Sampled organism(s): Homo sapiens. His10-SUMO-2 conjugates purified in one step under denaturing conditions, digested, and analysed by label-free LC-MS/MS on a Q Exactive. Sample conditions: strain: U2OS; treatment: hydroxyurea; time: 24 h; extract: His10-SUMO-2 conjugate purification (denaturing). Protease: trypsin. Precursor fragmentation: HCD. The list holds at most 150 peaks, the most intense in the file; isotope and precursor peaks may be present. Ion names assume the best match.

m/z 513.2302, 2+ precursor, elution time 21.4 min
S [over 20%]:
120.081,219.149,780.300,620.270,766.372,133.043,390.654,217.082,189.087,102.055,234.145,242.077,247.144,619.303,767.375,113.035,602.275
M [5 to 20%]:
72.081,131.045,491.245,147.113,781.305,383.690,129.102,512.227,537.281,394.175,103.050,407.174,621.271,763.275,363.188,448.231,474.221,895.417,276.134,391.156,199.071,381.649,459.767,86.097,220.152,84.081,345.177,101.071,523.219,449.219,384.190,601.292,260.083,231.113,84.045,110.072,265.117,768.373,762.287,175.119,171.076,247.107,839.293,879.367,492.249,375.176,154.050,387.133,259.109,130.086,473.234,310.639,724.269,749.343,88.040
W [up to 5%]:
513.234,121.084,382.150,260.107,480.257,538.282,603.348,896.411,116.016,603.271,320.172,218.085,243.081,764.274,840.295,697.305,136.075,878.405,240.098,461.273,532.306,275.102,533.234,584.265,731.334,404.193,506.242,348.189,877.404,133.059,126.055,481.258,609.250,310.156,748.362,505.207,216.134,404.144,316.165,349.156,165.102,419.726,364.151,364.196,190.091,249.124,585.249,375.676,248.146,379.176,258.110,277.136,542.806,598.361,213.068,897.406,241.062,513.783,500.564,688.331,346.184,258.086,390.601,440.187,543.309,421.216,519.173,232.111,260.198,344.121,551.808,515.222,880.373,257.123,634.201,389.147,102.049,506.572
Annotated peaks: 147.113 (y1 +K) | 234.145 (y2 +S) | 363.188 (y3 +E) | 491.245 (y4 +Q) | 619.303 (y5 +Q) | 310.156 (y5²⁺) | 766.372 (y6 +F) | 383.690 (y6²⁺) | 895.417 (y7 +E) | 131.045 (b1 +[+43.0058]-S) | 129.102 (y1-H2O) | 130.086 (y1-NH3) | 216.134 (y2-H2O) | 345.177 (y3-H2O) | 473.234 (y4-H2O) | 474.221 (y4-NH3) | 601.292 (y5-H2O) | 602.275 (y5-NH3) | 748.362 (y6-H2O) | 749.343 (y6-NH3) | 375.176 (y6-NH3²⁺) | 877.404 (y7-H2O) | 242.077 (b2-H2O) | 389.147 (b3-H2O) | 103.050 (a1) | 404.193 (internal FQQ) | 533.234 (internal EFQQ) | 84.045 (Imm-E-H2O) | 84.081 (Imm-K-NH3) | 101.071 (Imm-Q) | 102.055 (Imm-E) | 120.081 (Imm-F) | 121.084 (Imm-F M+1) | 243.081 (b2-H2O M+1) | 375.676 (y6-NH3²⁺ M+1) | 384.190 (y6²⁺ M+1) | 492.249 (y4 M+1) | 767.375 (y6 M+1) | 768.373 (y6 M+2)
Proposed peptide: [+43.0058]-SEFQQESK
Confidence: confident
Runners-up: none close
Modified residues: carbamylation on the N-terminus
Elemental formula: C42H64N12O18
Theoretical neutral mass: 1024.4462 Da
Mass error: -0.3 ppm
Explained intensity: 38%
Protein's organism: Homo sapiens
Neutral mass: 1024.446 Da